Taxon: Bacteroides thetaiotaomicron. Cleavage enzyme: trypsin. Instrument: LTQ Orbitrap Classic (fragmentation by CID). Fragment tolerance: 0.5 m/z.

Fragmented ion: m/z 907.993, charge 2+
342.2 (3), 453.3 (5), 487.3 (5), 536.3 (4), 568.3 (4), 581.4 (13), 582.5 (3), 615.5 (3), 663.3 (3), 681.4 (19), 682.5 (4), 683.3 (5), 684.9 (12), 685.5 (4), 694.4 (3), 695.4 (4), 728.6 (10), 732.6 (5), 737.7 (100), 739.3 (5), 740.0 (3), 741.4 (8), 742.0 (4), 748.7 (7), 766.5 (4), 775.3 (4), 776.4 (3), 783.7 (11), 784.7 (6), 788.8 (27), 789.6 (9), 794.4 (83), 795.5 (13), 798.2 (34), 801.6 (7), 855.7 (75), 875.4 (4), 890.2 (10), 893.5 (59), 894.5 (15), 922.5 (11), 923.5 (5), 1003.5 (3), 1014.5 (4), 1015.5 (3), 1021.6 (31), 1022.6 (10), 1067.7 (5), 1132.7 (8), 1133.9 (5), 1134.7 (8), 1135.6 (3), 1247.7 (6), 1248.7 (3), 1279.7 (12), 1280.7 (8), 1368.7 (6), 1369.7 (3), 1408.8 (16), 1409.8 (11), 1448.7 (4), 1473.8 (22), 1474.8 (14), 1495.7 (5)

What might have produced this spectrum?
1. VEIPELLKPLFESVDS, probability 0.99

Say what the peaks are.
342.2 [b3] | 536.3 [y5] | 568.3 [b5] | 663.3 [b6-H2O] | 681.4 [b6] | 682.5 [b6 isotope] | 683.3 [y6] | 728.6 [y13-H2O++] | 737.7 [y13++] | 766.5 [a7] | 794.4 [b7] | 795.5 [b7 isotope] | 798.2 [b14++] | 855.7 [b15++] | 875.4 [y8-H2O] | 893.5 [y8] | 894.5 [y8 isotope] | 922.5 [b8] | 923.5 [b8 isotope] | 1003.5 [y9-H2O] | 1021.6 [y9] | 1022.6 [y9 isotope] | 1132.7 [b10] | 1133.9 [b10 isotope] | 1134.7 [y10] | 1135.6 [y10 isotope] | 1247.7 [y11] | 1248.7 [y11 isotope] | 1279.7 [b11] | 1280.7 [b11 isotope] | 1408.8 [b12] | 1409.8 [b12 isotope] | 1473.8 [y13] | 1474.8 [y13 isotope] | 1495.7 [b13]

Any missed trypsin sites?
No missed cleavages.

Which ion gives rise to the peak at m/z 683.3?
That's y6 at m/z 683.3, in other words the last 6 residues (FESVDS), charge 1+.

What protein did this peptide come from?
MarR family transcriptional regulator (GAN75_21710, A0A7J5JKD1), residues 107 to 122; the same sequence is also encoded elsewhere (other genes: 1).